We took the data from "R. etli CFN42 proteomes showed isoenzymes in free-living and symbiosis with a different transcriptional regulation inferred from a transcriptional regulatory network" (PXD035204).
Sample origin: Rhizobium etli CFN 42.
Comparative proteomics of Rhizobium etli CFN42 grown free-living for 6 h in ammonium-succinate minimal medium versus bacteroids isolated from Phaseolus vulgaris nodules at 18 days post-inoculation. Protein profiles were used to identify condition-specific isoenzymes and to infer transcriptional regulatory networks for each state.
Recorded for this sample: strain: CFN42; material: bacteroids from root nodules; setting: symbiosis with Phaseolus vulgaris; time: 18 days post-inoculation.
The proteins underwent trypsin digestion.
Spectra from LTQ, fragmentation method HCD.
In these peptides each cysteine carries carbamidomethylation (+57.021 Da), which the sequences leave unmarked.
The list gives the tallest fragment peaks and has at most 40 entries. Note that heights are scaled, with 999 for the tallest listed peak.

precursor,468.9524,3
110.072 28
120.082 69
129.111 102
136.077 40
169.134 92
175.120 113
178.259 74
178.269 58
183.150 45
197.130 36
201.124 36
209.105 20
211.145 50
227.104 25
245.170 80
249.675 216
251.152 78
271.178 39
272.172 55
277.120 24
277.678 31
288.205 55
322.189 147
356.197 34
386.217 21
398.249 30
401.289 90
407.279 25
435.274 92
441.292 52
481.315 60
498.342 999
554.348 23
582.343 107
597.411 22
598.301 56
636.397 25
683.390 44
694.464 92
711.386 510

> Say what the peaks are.
175.120 (y1 +R), 288.205 (y2 +I), 401.289 (y3 +L), 498.342 (y4 +P), 249.675 (y4++), 597.411 (y5 +V), 694.464 (y6 +P), 251.152 (b2 +LH), 322.189 (b3 +A), 435.274 (b4 +I), 582.343 (b5 +F), 711.386 (b6 +E), 356.197 (b6++), 271.178 (y2-NH3), 481.315 (y4-NH3), 407.279 (a4), 554.348 (a5), 683.390 (a6), 169.134 (internal PV-CO), 183.150 (internal PL-CO), 197.130 (internal PV), 209.105 (internal HA), 211.145 (internal PL), 227.104 (internal EP), 277.120 (internal FE), 110.072 (imm(H)), 120.082 (imm(F))

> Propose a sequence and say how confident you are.
LHAIFEPVPLIR
ID confidence: 99%

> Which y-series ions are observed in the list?
y1, y2, y3, y4, y5 and y6.

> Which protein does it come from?
Hypothetical conserved protein (RHE_PF00522, Q2JYC5), residues 38 to 49.

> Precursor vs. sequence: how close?
With a calculated m/z of 468.9502, the error comes to +4.6 ppm.

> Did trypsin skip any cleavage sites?
None were missed.